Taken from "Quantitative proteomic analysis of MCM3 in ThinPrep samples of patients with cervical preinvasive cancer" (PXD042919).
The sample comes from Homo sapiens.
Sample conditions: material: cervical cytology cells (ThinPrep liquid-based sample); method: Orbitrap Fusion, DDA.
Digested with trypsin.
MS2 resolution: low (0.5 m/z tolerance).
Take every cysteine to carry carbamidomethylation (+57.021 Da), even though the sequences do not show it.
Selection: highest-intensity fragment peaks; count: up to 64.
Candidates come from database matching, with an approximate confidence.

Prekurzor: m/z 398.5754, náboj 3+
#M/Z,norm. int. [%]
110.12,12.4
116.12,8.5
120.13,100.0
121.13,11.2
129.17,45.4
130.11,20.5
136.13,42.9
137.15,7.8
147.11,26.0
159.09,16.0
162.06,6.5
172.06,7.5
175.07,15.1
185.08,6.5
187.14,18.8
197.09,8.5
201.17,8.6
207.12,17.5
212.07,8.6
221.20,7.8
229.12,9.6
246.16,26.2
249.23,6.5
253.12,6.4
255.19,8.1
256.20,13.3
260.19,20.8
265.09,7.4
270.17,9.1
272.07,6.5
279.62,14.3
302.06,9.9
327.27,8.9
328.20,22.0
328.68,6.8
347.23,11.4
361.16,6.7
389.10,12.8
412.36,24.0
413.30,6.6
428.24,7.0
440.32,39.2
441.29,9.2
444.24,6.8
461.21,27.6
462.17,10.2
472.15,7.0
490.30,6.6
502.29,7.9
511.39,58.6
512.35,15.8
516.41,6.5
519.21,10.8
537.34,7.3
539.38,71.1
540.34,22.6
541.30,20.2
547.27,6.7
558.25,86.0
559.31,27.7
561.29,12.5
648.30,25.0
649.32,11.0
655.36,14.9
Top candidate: IRGLVPPNASR(me)
Confidence: likely, 75%
Identified fragments:
558.25 y5
539.38 b5
440.32 b4
559.31 y5 M+1
461.21 y4
540.34 b5 M+1
328.20 y6^2
655.36 y6
279.62 y5^2
347.23 y3
462.17 y4 M+1
441.29 b4 M+1
270.17 b2 or b5^2
327.27 b3
444.24 y4-NH3
253.12 b2-NH3